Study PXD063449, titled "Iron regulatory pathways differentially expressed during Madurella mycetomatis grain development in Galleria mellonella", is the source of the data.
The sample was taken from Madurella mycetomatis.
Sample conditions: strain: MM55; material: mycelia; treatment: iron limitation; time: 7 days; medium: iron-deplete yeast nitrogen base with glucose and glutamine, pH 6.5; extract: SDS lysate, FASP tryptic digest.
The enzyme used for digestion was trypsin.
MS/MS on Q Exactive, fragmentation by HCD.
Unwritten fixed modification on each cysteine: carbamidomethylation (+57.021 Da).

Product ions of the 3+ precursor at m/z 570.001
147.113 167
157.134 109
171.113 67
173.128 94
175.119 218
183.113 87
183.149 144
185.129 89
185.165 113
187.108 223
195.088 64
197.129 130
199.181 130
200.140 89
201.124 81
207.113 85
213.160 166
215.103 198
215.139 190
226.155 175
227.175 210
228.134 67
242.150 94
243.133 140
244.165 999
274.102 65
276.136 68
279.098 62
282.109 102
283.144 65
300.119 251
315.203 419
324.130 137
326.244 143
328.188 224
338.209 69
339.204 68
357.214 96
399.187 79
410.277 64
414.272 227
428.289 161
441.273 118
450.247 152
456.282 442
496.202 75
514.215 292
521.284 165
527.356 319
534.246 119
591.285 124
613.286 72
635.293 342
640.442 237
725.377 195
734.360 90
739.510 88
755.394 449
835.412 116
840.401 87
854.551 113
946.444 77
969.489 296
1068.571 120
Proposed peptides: {"KVEVPSDVDVILVAPK": 0.99}
Modified residues: none; Theoretical neutral mass: 1706.9818 Da; Explained intensity: 52%; Bonds covered: 10 of 15; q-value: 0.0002; Protein's organism: Madurella mycetomatis; Neutral mass: 1706.981 Da; Specificity: one end was not made by the enzyme; Residues the ladder does not order: K1-E3, P5-D7, V8-D9
Peak identities: 147.113 is y1, 226.155 is y2-H2O, 244.165 is y2, 282.109 is internal PSD-H2O, 300.119 is internal PSD, 315.203 is y3, 326.244 is internal VIL, 328.188 is internal VEV, 339.204 is b3-H2O, 357.214 is b3, 399.187 is internal VPSD, 414.272 is y4, 428.289 is a4, 441.273 is internal DVIL, 456.282 is b4, 514.215 is internal PSDVD, 527.356 is y5, 613.286 is internal PSDVDV, 640.442 is y6, 739.510 is y7, 755.394 is b7, 969.489 is b9